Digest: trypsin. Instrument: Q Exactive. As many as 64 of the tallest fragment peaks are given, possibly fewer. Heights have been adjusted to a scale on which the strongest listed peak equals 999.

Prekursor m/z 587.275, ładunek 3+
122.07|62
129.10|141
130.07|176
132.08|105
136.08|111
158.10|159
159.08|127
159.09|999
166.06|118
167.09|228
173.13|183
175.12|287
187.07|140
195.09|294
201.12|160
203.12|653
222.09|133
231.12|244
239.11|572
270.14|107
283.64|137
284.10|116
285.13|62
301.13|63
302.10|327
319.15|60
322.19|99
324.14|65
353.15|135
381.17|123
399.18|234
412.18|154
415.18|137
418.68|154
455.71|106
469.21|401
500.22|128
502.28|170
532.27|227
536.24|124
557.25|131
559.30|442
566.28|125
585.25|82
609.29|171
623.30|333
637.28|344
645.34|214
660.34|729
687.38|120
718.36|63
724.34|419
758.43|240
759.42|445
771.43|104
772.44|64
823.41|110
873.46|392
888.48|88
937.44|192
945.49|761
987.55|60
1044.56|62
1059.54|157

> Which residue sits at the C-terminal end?
Arginine, written R.

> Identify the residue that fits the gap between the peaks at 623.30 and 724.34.
That is a gap of 101.04, so it matches threonine (T) (residue mass 101.05).

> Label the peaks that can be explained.
* 175.12 = y1
* 322.19 = y2
* 566.28 = y4
* 283.64 = y4(2+)
* 623.30 = y5
* 724.34 = y6
* 823.41 = y7
* 239.11 = b2
* 353.15 = b3
* 500.22 = b4
* 637.28 = b5
* 319.15 = b5(2+)
* 412.18 = b6(2+)
* 469.21 = b7(2+)
* 502.28 = y4-CH4SO
* 559.30 = y5-CH4SO
* 660.34 = y6-CH4SO
* 873.46 = y8-CH4SO
* 1059.54 = y9-CH4SO
* 609.29 = a5
* 399.18 = int HNF
* 536.24 = int HNFH
* 159.09 = immonium W

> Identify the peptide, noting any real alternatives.
THNFHWNVTGPM[+15.9949]FR (99%)

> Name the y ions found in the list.
y1, y2, y4, y5, y6 and y7.